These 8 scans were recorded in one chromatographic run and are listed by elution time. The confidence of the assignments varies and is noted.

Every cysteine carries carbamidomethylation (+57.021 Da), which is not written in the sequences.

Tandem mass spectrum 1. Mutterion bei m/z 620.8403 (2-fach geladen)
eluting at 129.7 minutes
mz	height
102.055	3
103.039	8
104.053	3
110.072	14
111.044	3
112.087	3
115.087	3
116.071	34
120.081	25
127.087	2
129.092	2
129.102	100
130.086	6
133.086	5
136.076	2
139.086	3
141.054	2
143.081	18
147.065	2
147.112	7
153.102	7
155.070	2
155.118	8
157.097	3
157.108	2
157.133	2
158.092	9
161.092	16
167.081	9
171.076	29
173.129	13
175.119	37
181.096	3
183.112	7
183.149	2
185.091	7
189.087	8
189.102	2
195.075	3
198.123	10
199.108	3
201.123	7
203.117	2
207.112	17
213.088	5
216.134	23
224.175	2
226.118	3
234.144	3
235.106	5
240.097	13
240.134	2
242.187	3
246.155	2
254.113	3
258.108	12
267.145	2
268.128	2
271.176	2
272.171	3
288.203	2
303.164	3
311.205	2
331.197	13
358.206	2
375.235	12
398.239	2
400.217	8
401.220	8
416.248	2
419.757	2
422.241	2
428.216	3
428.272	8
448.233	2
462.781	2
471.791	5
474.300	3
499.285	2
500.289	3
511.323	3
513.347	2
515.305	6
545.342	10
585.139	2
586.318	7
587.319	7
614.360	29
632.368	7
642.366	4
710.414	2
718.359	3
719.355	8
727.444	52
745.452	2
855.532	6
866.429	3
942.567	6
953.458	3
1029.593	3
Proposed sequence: LSSKLS[Phospho]AVSLR
Match confidence: 90%
Next best: -
Protein: Sorting nexin-17 (SNX17, Q15036) | Residues: 432-442 | Taxon: Homo sapiens | Measured neutral mass: 1239.666 Da
Peak assignments: {"727.444": "y7-H3PO4", "175.119": "y1", "614.360": "y6-H3PO4", "173.129": "a2", "375.235": "y3", "545.342": "y5", "158.092": "y1-NH3", "428.272": "y8-H3PO4^2", "183.112": "b2-H2O", "201.123": "b2", "942.567": "y9-H3PO4", "515.305": "y10-H3PO4^2", "855.532": "y8-H3PO4", "471.791": "y9-H3PO4^2", "866.429": "b8", "474.300": "y4", "112.087": "Imm-R-NH3", "1029.593": "y10-H3PO4", "303.164": "int SSK", "511.323": "b5-H2O", "953.458": "b9", "358.206": "y3-NH3", "288.203": "y2", "416.248": "b4", "157.108": "y1-H2O", "271.176": "y2-NH3", "398.239": "b4-H2O"}

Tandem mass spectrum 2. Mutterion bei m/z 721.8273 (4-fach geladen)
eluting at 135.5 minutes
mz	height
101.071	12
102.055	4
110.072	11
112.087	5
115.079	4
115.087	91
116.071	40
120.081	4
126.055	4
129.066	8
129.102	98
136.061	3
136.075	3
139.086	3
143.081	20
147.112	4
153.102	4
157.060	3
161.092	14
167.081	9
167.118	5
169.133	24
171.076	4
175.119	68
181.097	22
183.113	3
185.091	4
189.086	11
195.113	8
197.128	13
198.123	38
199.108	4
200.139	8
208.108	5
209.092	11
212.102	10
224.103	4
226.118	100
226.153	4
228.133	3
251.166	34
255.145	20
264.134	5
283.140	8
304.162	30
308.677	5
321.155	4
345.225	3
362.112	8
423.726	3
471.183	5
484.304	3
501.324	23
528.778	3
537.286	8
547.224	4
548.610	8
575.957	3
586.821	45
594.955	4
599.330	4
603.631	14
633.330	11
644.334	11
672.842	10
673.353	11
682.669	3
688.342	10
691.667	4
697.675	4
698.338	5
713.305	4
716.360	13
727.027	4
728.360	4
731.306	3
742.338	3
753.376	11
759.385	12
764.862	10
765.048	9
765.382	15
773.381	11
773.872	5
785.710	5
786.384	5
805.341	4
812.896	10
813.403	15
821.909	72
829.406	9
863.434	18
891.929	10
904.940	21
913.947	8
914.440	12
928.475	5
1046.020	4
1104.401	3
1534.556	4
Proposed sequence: STPQPPS[Phospho]GKTT[Phospho]PNSGDVQVTEDAVRR
Match confidence: 65%
Next best: ST[Phospho]PQPPSGKTT[Phospho]PNSGDVQVTEDAVRR, 20%; S[Phospho]TPQPPSGKTT[Phospho]PNSGDVQVTEDAVRR, 5%
The doubt is over which residue is modified.
Protein: General transcription factor IIF subunit 1 (GTF2F1, P35269) | Residues: 436-461 | Taxon: Homo sapiens | Measured neutral mass: 2883.280 Da
Peak assignments under the best match: {"821.909": "y15^2", "175.119": "y1", "586.821": "y10^2", "251.166": "y4^2", "501.324": "y4", "863.434": "y16-H3PO4^2", "813.403": "y15-H2O^2 isotope", "161.092": "a2", "716.360": "y13^2", "101.071": "Imm-Q", "773.381": "y14^2", "189.086": "b2", "644.334": "y11^2", "672.842": "y12^2", "812.896": "y15-H2O^2", "764.862": "y14-NH3^2", "829.406": "y7-NH3", "537.286": "y9^2", "913.947": "y17-H3PO4^2", "362.112": "int PPS[Phospho]", "471.183": "int PNSGD", "928.475": "y8-NH3", "308.677": "y5^2", "112.087": "Imm-R-NH3", "728.360": "y6-NH3", "547.224": "int PPS[Phospho]GK", "102.055": "Imm-E", "599.330": "y5-NH3", "171.076": "b2-H2O", "528.778": "y9-NH3^2", "423.726": "y7^2"}

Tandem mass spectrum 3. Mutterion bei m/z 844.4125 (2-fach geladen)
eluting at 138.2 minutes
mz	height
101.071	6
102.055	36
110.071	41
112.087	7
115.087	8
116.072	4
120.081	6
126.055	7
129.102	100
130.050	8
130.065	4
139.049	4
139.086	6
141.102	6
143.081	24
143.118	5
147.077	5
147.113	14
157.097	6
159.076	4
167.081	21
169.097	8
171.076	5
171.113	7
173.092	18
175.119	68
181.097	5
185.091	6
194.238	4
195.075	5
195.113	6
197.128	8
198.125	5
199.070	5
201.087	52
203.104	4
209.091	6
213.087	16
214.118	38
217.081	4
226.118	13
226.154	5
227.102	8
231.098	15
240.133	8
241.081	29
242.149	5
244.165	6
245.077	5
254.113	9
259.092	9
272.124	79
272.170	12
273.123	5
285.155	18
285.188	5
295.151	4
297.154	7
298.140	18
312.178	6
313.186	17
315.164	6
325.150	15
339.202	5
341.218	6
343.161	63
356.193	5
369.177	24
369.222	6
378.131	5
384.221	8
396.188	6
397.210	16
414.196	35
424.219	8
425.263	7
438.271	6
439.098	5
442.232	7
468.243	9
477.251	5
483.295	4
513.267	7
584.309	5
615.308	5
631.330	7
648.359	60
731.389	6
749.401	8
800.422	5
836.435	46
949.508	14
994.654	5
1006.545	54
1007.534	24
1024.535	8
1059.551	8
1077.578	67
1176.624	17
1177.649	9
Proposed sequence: AEAAAVAGLST[Phospho]PGSLHR
Match confidence: 55%
Next best: AEAAAVAGLSTPGS[Phospho]LHR, 40%
The doubt is over which residue is modified.
Protein: Arf-GAP with GTPase, ANK repeat and PH domain-containing protein 2 (AGAP2, Q99490) | Residues: 625-641 | Taxon: Homo sapiens | Measured neutral mass: 1686.810 Da
Peak assignments under the best match: {"272.124": "b3", "175.119": "y1", "1077.578": "y11-H3PO4", "343.161": "b4", "648.359": "y6-H2O", "1006.545": "y10-H3PO4", "201.087": "b2", "836.435": "y8-H3PO4", "110.071": "Imm-H", "214.118": "int AAA", "102.055": "Imm-E", "414.196": "b5", "143.081": "int AA", "173.092": "a2", "313.186": "int AAAV", "325.150": "b4-H2O", "254.113": "b3-H2O", "749.401": "y7-H3PO4", "115.087": "int AA-CO", "513.267": "b6", "112.087": "Imm-R-NH3", "425.263": "y3", "171.113": "int AV", "341.218": "int VAGL", "312.178": "y2", "315.164": "a4", "396.188": "b5-H2O", "242.149": "int AAV", "584.309": "b7", "143.118": "int AV-CO", "295.151": "y2-NH3"}

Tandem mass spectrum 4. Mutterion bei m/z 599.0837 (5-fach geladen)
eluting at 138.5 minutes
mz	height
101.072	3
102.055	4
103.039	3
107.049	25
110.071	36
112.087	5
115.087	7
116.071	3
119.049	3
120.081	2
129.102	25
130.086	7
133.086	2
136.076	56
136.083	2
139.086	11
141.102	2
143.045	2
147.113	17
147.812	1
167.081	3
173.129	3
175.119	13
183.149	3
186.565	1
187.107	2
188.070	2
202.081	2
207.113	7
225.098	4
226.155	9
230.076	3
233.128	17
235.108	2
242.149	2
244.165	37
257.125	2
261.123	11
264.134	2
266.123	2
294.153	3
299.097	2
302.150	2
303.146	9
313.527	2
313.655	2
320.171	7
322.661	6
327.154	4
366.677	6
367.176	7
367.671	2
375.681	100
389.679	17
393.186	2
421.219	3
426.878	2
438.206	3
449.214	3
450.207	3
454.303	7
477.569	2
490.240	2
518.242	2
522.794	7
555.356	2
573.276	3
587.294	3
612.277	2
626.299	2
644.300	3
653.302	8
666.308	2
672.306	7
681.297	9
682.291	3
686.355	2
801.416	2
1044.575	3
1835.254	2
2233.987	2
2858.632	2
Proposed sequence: YREYS[Phospho]PPYAPSHQQYPPSHATPLPK
Match confidence: 90%
Next best: YREYSPPYAPSHQQY[Phospho]PPSHATPLPK, 5%
The doubt is over which residue is modified.
Protein: Zinc finger CCCH domain-containing protein 4 (ZC3H4, Q9UPT8) | Residues: 155-179 | Taxon: Homo sapiens | Measured neutral mass: 2990.382 Da
Peak assignments under the best match: {"136.076": "Imm-Y", "244.165": "y2", "110.071": "Imm-H", "129.102": "y1-H2O", "389.679": "b6-H3PO4^2", "147.113": "y1", "226.155": "y2-H2O", "681.297": "b5-H3PO4", "303.146": "b2-NH3", "653.302": "int PYAPSH", "454.303": "y4", "320.171": "b2", "522.794": "y10^2", "130.086": "y1-NH3", "112.087": "Imm-R-NH3", "102.055": "Imm-E", "421.219": "a3", "438.206": "b7-H3PO4^2", "1044.575": "y10", "449.214": "b3", "682.291": "b16^3", "450.207": "int PSHQ", "101.072": "Imm-Q", "393.186": "int APSH", "490.240": "int PPSHA", "612.277": "b4"}

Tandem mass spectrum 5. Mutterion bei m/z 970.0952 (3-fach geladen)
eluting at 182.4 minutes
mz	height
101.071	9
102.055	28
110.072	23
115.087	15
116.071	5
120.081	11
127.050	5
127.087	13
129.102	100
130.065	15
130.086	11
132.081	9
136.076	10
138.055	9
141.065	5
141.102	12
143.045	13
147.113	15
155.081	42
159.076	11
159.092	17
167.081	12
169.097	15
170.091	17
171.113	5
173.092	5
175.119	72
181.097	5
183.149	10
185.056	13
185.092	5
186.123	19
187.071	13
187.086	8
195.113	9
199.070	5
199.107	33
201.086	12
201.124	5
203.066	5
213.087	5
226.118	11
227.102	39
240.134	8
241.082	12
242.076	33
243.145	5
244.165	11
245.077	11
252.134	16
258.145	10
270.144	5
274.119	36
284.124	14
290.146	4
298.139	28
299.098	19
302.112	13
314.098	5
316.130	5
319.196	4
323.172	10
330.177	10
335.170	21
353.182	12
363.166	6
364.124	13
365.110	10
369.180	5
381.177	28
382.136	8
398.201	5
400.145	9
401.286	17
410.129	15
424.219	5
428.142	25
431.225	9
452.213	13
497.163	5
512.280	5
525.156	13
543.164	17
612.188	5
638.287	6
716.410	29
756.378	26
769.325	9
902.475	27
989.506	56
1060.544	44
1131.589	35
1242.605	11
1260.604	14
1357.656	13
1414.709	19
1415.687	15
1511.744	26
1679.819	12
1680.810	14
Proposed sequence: GS[Phospho]DGEDSASGGKTPAPGPEAASGEWELLR
Match confidence: 45%
Next best: GSDGEDSASGGKT[Phospho]PAPGPEAASGEWELLR, 25%; GSDGEDSAS[Phospho]GGKTPAPGPEAASGEWELLR, 15%; GSDGEDS[Phospho]ASGGKTPAPGPEAASGEWELLR, 10%
The doubt is over which residue is modified.
Protein: Separin (ESPL1, Q14674) | Residues: 1507-1535 | Taxon: Homo sapiens | Measured neutral mass: 2907.264 Da
Peak assignments under the best match: {"175.119": "y1", "989.506": "y8", "1060.544": "y9", "1131.589": "y10", "242.076": "b3-H3PO4", "716.410": "y5", "298.139": "int PEA", "102.055": "Imm-E", "381.177": "int PGPE", "902.475": "y7", "1511.744": "y14", "756.378": "y14^2", "428.142": "b5-H3PO4", "1414.709": "y13", "299.098": "b4-H3PO4", "401.286": "y3", "159.092": "Imm-W", "543.164": "b6-H3PO4", "252.134": "int PGP", "1260.604": "y11", "284.124": "int GPE", "1680.810": "y16 isotope", "1357.656": "y12", "452.213": "int PGPEA", "1679.819": "y16", "226.118": "int APG", "1242.605": "y11-H2O", "323.172": "int PAPG", "330.177": "int SGGK", "243.145": "int GGK", "127.050": "b2-H3PO4", "270.144": "int TPA"}

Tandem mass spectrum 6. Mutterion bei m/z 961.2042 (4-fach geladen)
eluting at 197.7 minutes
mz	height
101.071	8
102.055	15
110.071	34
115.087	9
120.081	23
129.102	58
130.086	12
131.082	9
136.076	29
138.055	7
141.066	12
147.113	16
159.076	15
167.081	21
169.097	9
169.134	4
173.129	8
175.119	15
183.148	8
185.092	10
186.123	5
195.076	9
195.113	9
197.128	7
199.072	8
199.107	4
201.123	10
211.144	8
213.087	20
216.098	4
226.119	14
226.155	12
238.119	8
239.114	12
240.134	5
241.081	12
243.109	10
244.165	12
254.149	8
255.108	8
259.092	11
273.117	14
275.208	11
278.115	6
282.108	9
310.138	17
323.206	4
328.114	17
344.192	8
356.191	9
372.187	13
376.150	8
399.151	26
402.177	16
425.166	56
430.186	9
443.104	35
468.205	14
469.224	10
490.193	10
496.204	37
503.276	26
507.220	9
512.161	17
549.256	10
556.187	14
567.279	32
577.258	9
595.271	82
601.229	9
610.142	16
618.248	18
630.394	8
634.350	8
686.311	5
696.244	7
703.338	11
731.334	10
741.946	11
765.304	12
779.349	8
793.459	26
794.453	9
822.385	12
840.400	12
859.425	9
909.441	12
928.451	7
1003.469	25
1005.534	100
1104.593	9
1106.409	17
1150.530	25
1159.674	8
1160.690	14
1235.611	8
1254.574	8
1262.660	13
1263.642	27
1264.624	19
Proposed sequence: GTNVMVTHYFLPPDDAVPS[Phospho]DDDLGTVPDYNQLKK
Match confidence: 85%
Next best: -
Protein: Host cell factor 1 (HCFC1, P51610) | Residues: 1820-1853 | Taxon: Homo sapiens | Measured neutral mass: 3840.788 Da
Peak assignments: {"1005.534": "y8", "595.271": "int PPDDAV", "129.102": "y1-H2O", "425.166": "int PPDD", "496.204": "int PPDDA", "110.071": "Imm-H", "136.076": "Imm-Y", "1263.642": "b11", "793.459": "y6", "399.151": "int PDDA", "503.276": "y8^2", "1003.469": "b9", "1150.530": "b10", "120.081": "Imm-F", "618.248": "int PDYNQ", "310.138": "int PPD", "328.114": "int PDD", "402.177": "int THY", "147.113": "y1", "610.142": "int PS[Phospho]DDD", "159.076": "b2", "273.117": "b3", "372.187": "b4", "1262.660": "y11", "822.385": "b8-H2O", "840.400": "b8", "141.066": "b2-H2O", "130.086": "y1-NH3", "703.338": "b7", "275.208": "y2", "731.334": "int PDYNQL", "469.224": "int MVTH", "490.193": "int PDYN", "131.082": "a2", "1104.593": "y9", "356.191": "int NQL", "255.108": "b3-H2O", "376.150": "int PDY", "630.394": "y5", "101.071": "Imm-Q", "344.192": "a4", "686.311": "b7-NH3"}

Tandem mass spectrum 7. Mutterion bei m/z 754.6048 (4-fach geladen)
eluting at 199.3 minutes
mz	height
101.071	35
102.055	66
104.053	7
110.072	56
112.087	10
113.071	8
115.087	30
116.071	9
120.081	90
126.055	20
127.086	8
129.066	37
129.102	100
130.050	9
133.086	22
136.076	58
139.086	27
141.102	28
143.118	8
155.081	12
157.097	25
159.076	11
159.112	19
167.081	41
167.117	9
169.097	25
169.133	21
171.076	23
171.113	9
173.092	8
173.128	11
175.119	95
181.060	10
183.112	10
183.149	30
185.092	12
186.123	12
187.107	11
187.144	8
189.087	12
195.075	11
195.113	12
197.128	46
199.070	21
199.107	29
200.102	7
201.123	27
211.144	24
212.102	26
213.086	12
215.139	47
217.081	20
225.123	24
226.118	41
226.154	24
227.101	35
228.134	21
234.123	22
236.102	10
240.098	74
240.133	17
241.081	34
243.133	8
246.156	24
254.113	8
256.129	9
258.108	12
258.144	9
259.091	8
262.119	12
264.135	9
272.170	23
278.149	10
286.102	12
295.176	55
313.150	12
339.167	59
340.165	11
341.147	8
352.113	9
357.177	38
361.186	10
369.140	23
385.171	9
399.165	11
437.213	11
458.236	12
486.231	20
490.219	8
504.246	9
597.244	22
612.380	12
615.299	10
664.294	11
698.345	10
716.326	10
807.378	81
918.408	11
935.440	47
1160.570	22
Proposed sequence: ELNFVTDSVEQELPSS[Phospho]PKQPICFDR
Match confidence: 70%
Next best: ELNFVTDS[Phospho]VEQELPSSPKQPICFDR, 10%; ELNFVTDSVEQELPS[Phospho]SPKQPICFDR, 5%
The doubt is over which residue is modified.
Protein: Centrosomal protein of 76 kDa (CEP76, Q8TAP6) | Residues: 68-92 | Taxon: Homo sapiens | Measured neutral mass: 3014.390 Da
Peak assignments under the best match: {"175.119": "y1", "120.081": "Imm-F", "807.378": "y6", "102.055": "a1", "339.167": "b3-H2O", "935.440": "y7", "215.139": "a2", "357.177": "b3", "101.071": "Imm-Q", "225.123": "b2-H2O", "597.244": "y4", "486.231": "b4-H2O", "437.213": "y3", "918.408": "y7-NH3", "664.294": "y10^2", "361.186": "int NFV", "112.087": "Imm-R-NH3", "504.246": "b4", "243.133": "b2"}

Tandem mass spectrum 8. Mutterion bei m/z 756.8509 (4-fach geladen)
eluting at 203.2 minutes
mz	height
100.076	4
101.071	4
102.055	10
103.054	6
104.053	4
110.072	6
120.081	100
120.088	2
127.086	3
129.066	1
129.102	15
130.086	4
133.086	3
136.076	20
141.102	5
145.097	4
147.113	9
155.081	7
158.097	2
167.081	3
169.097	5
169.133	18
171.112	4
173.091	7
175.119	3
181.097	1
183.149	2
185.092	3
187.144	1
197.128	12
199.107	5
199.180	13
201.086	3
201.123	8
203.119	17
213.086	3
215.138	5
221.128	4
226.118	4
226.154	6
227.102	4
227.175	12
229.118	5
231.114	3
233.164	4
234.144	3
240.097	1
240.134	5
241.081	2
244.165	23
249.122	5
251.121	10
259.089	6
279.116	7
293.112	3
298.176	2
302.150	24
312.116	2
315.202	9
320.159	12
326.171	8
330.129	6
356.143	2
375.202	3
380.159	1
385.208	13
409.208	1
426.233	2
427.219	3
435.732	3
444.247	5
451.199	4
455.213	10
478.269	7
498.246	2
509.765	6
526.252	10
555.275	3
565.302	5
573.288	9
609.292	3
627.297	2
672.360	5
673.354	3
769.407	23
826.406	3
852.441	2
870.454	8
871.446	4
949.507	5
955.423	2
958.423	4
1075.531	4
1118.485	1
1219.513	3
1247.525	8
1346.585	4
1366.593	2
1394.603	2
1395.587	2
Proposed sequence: ATFMVGS[Phospho]YGPRPEEYEFLTPVEEAPK
Match confidence: 45%
Next best: ATFMVGSY[Phospho]GPRPEEYEFLTPVEEAPK, 35%; ATFMVGSYGPRPEEY[Phospho]EFLTPVEEAPK, 5%
The doubt is over which residue is modified.
Protein: Rho GDP-dissociation inhibitor 2 (ARHGDIB, P52566) | Residues: 139-164 | Taxon: Homo sapiens | Measured neutral mass: 3023.374 Da
Peak assignments under the best match: {"120.081": "Imm-F", "302.150": "b3-H2O", "244.165": "y2", "769.407": "y7", "136.076": "Imm-Y", "169.133": "int PV-CO", "203.119": "int MV-CO", "129.102": "y1-H2O", "385.208": "y7^2", "197.128": "int PV", "320.159": "b3", "251.121": "int FM-CO", "526.252": "int PVEEA", "455.213": "int PVEE", "102.055": "Imm-E", "315.202": "y3", "147.113": "y1", "573.288": "y5", "201.123": "int VE-CO", "326.171": "int PVE", "1247.525": "b11", "870.454": "y8", "279.116": "int FM", "173.091": "b2", "155.081": "b2-H2O", "226.154": "y2-H2O", "259.089": "int EE", "330.129": "int EEA", "672.360": "y6", "229.118": "int VE", "169.097": "int AP", "215.138": "int LT", "249.122": "int TF", "199.107": "int TP", "141.102": "int AP-CO", "444.247": "y4", "145.097": "a2", "221.128": "int TF-CO", "130.086": "y1-NH3", "451.199": "b4", "227.102": "int PE", "1346.585": "b23-H2O^2", "104.053": "Imm-M", "171.112": "int TP-CO", "555.275": "y5-H2O", "427.219": "y4-NH3", "435.732": "y8^2", "231.114": "int MV", "201.086": "int EA", "293.112": "int EY", "312.116": "int EEA-H2O", "298.176": "y3-NH3", "241.081": "int EE-H2O", "852.441": "y8-H2O", "356.143": "int PEE", "426.233": "y4-H2O", "187.144": "int LT-CO", "181.097": "int TP-H2O"}

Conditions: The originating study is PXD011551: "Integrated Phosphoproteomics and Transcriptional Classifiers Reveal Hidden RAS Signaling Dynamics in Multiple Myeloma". Source organism: Homo sapiens. Sample conditions: health: multiple myeloma; strain: MM.1S; extract: phosphopeptide enrichment (Fe3+-IMAC). enzyme=trypsin. How were the spectra acquired? On Q Exactive Plus, using HCD.